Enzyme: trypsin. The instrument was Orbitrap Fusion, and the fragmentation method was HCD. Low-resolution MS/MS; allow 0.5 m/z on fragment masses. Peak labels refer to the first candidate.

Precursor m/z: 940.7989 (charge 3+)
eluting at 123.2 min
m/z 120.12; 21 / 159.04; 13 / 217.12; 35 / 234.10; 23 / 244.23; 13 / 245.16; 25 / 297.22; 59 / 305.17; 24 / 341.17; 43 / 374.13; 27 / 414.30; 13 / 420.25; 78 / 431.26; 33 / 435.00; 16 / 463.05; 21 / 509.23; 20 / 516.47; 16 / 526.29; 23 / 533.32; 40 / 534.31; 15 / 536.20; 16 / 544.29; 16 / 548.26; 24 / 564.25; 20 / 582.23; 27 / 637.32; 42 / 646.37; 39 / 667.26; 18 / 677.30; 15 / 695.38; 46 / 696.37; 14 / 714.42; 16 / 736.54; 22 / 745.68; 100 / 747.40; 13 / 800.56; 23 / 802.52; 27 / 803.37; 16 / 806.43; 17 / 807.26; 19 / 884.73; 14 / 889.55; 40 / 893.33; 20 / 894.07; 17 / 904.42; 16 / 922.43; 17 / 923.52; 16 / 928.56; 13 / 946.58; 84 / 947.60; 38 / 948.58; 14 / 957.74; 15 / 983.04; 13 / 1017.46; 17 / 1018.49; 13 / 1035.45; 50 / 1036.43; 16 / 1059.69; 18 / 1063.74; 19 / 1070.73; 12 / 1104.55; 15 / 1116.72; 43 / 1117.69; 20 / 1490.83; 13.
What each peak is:
- imm F, 120.12
- y2-17, 217.12
- y2, 234.10
- y3, 305.17
- y4, 420.25
- y5, 533.32
- y5 M+1, 534.31
- b5-18, 564.25
- b5, 582.23
- y6, 646.37
- b6-18, 677.30
- b6, 695.38
- b6 M+1, 696.37
- y15-18^2, 736.54
- y15^2, 745.68
- y16-18^2, 800.56
- y8, 802.52
- y8 M+1, 803.37
- y18-18^2, 884.73
- y9, 889.55
- y18^2, 893.33
- y10-18, 928.56
- y10, 946.58
- y10 M+1, 947.60
- y19^2, 957.74
- b9-18, 1017.46
- b9, 1035.45
- b9 M+1, 1036.43
- y11, 1059.69
- y21^2, 1063.74
- a10, 1104.55
- y12, 1116.72
- y12 M+1, 1117.69
Best hit: FFGDDLPDQPAQPFEGLGSGVIIN[+0.9840]ASK [98%]
Formula: C128H190N30O42; Precursor error: +3.4 ppm; Intensity explained: 61%; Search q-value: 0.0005; Residues the ladder does not order: F1-D5, P7-D8, P10-Q12, P13-E15, G20-V21, S26-K27